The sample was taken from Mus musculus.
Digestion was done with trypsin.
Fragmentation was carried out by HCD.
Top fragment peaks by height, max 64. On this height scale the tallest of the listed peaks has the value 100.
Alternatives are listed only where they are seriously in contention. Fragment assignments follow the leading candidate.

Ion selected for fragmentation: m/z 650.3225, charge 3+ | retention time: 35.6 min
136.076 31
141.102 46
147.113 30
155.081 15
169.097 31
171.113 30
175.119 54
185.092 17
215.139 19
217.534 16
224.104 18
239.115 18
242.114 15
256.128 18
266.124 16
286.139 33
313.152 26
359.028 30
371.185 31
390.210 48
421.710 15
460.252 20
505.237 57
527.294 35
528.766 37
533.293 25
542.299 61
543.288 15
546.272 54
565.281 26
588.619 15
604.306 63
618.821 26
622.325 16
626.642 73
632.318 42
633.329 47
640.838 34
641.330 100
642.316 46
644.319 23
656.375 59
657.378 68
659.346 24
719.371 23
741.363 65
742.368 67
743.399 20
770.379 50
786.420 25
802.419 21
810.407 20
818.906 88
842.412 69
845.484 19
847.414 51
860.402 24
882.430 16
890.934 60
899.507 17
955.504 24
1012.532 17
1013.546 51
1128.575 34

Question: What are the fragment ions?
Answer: y1 +R 175.119, y4 +SAG 390.210, y5 +D 505.237, y6 +V 604.306, y7 +H 741.363, y7^2 371.185, y8 +T 842.412, y8^2 421.710, y9 +L 955.504, y15^2 770.379, y16^2 +P 818.906, y17^2 +G 847.414, y17^3 565.281, y18^2 +S 890.934, y19^3 +P 626.642, b2 +AP 169.097, b3 +S 256.128, b4 +G 313.152, b7-H2O 546.272, a2 141.102, prec-H2O^3 644.319, internal PSG-H2O 224.104, internal PSG 242.114, internal PTS 286.139, internal PTSNQL 641.330

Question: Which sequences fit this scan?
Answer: APSGPGPTSNQLTHVDSAGR 0.99